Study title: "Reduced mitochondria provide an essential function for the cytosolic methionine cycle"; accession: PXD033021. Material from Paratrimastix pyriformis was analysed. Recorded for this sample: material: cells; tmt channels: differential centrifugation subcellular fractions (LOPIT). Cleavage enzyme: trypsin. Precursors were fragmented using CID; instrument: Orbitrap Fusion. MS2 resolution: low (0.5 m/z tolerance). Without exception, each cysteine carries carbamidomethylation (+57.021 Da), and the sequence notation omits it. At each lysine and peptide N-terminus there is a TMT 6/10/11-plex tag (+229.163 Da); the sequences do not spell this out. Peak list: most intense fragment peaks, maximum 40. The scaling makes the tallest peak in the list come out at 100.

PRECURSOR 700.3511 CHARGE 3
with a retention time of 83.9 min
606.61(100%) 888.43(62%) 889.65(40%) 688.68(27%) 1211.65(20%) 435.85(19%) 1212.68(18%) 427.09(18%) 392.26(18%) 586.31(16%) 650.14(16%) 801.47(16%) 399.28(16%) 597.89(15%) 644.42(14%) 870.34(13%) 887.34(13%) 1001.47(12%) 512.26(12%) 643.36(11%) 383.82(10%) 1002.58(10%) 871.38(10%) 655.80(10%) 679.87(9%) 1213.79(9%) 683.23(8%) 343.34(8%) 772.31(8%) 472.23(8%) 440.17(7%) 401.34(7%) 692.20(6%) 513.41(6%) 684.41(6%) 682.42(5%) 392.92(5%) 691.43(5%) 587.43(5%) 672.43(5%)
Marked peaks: 606.61 y10²⁺, 888.43 b6, 1211.65 y10, 586.31 b3 or y15³⁺, 650.14 y11²⁺, 801.47 b5, 399.28 y3, 887.34 y7, 1001.47 y8, 512.26 y4, 643.36 y5, 343.34 b1, 772.31 y6, 472.23 b2, 401.34 b5²⁺, 682.42 b4-H2O, 691.43 y12-H2O²⁺, 672.43 a4
Best hit: IENNTSPLNDEMLSHR (secure)
Chemical formula: C84[13C]4H144N25[15N]O31S | Calculated monoisotopic mass: 2098.0316 Da | Mass error: -0.1 ppm | Intensity explained: 55% | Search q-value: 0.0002 | Source protein: DNA-directed RNA polymerase II subunit rpb3 (PAPYR_1158, A0ABQ8UV80) | Protein positions: 34-49 | Observed mass: 2098.031 Da